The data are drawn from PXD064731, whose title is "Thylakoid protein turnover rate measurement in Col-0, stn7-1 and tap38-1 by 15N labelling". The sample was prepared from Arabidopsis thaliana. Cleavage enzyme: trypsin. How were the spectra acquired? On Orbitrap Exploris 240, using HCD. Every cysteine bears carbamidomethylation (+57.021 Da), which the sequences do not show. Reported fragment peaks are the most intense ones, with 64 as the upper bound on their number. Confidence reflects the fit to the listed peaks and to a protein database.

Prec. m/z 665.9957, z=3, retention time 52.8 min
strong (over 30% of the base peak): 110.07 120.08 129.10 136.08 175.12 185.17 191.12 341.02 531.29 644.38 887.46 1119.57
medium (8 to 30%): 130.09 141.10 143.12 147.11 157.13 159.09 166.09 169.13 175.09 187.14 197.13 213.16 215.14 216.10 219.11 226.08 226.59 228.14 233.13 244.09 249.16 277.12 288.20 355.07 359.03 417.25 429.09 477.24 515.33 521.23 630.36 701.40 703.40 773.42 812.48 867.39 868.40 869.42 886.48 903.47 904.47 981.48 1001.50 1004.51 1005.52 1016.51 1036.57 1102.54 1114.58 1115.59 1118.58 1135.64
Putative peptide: YPFKDSEIENELNELR (confident)
Theoretical neutral mass: 1994.9585 Da; Share of listed intensity explained: 30%; Cleavages seen: 9 of 15; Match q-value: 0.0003; Neutral mass: 1994.965 Da
Fragment ions: 175.12 = y1, 288.20 = y2, 417.25 = y3, 531.29 = y4, 644.38 = y5, 773.42 = y6, 887.46 = y7, 1016.51 = y8, 867.39 = b7, 233.13 = a2, 120.08 = imm. F, 136.08 = imm. Y